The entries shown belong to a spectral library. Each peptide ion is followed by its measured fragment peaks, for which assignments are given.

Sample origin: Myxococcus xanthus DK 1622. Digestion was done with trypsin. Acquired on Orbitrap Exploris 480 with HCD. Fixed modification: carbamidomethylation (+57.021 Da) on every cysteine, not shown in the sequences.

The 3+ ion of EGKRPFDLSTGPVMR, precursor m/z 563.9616
251.152/8
251.644/39 y4^2
254.150/12 internal GPV
260.196/10
280.155/13 y5^2
306.160/10 y2
330.677/9 y6^2
335.195/10
356.184/7
360.155/12 internal PFD
383.703/9
397.701/9
405.228/13 y3
406.707/51 b7-18^2
415.713/19 b7^2
449.252/27
450.218/11
450.726/7
458.254/16
463.249/29 b8-18^2
472.258/10 b8^2
492.620/49
492.760/10
502.281/67 y4
506.764/18 b9-18^2
507.807/8
515.769/9 b9^2
516.263/7
543.292/8
545.953/29
551.955/25
557.290/10 b10-18^2
557.961/71 p-18^3
559.302/100 y5
596.793/15
605.374/16
653.336/19
660.351/89 y6
669.896/28
688.367/9 y12^2
691.340/13
709.881/10
711.361/17
719.389/15
729.362/7
738.429/11
739.447/8
746.351/13
747.382/80 y7
752.887/8
790.410/11
796.395/11
812.406/24 b7-18
830.416/21 b7
860.466/19 y8
868.493/17
886.538/20
899.439/9
925.487/11 b8-18
943.496/14 b8
975.500/7 y9
981.574/13
1012.519/12 b9-18
1030.530/9 b9
Confidence in the match: 0.99

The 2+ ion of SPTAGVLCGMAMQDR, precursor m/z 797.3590
250.119/6
268.129/16 b3-18
270.145/9 internal PTA
286.140/13 b3
290.147/5 y2
304.165/7
321.156/6
327.167/10 internal PTAG
329.182/7 a4
330.130/8
339.163/18 b4-18
357.178/12 b4
396.188/11 b5-18
414.199/20 b5
418.205/8 y3
426.236/6 internal PTAGV
469.202/5
470.188/10
485.272/25 a6
495.256/14 b6-18
513.267/31 b6
530.282/7
549.244/10 y4
582.365/16
598.357/5 a7
608.339/5 b7-18
620.282/14 y5
621.343/5
626.351/12 b7
696.357/7
700.332/5
700.827/6
701.326/8
736.352/5
746.430/5
751.321/6 y6
753.391/12
753.849/10 y14^2
769.420/17
779.402/9
787.874/10
788.371/22
793.383/9
808.344/38 y7
864.421/12
951.369/4
968.375/73 y8
993.465/17
1058.552/14
1059.556/31
1078.505/5
1079.503/11
1081.460/100 y9
1106.547/7
1174.589/7
1180.526/20 y10
1192.592/8
1221.575/11
1237.550/68 y11
1288.612/5
1289.607/17
1308.585/30 y12
1378.661/4
1409.638/22 y13
Confidence in the match: 0.99

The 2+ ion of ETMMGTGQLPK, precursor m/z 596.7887
288.203/47
298.141/17
326.115/14
344.126/47 b3-18
357.176/10
362.139/11 b3
425.264/12
425.722/14
428.216/30
428.710/22
442.212/22
442.707/33
453.208/16
454.194/14
455.227/13
465.172/10
476.747/16
504.279/18
522.284/11
540.288/14
542.331/14 y5
550.338/26
550.793/10
552.270/10
568.272/10
569.287/12
578.258/10
579.284/11
588.293/12
591.308/13
611.364/31
619.325/30
620.787/11
643.381/14 y6
655.316/24
668.862/13
682.332/87
686.383/10
700.400/100 y7
722.384/53
724.443/10
726.379/11
746.359/13
768.401/13
780.387/28
783.396/19
793.421/80
803.874/12
831.439/49 y8
839.471/15
855.425/13
856.410/11
879.456/32
884.403/26
904.420/30
906.508/35
952.485/31
962.485/28 y9
979.440/15
1007.550/10
1009.525/23
1066.529/37
1100.586/16
1137.567/31
Confidence in the match: 0.99

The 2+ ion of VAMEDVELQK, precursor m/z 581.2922
257.131/12
257.163/10 y2-18
258.142/13 y2-17
261.091/18 internal ME
275.172/14 y2
302.155/6 b3
337.188/11
344.146/7 internal EDV
351.712/10
376.116/9 internal MED
388.257/18 y3
434.241/7
445.747/15
449.915/6
450.250/6
451.234/6
459.740/11
460.249/8
475.252/6
482.267/8
482.601/7
496.242/22 y8^2
503.289/9
506.280/20
510.269/7
514.616/14
514.950/10
517.297/15 y4
531.292/15
567.301/5
572.291/10 p-18^2
605.325/10
616.367/30 y5
625.844/12
646.325/6
664.307/7
674.369/39
682.316/41
717.317/6
722.891/11
723.395/15
731.393/62 y6
736.364/18
753.386/11
763.376/7
771.414/6
771.925/6
781.382/24
802.468/5
805.443/7
806.461/14
807.404/13
840.423/6
842.426/11 y7-18
860.436/87 y7
903.522/6
914.504/7
918.477/9
921.448/22
934.458/5
991.478/100 y8
1011.553/16
1048.535/5
1062.513/59 y9
Confidence in the match: 0.99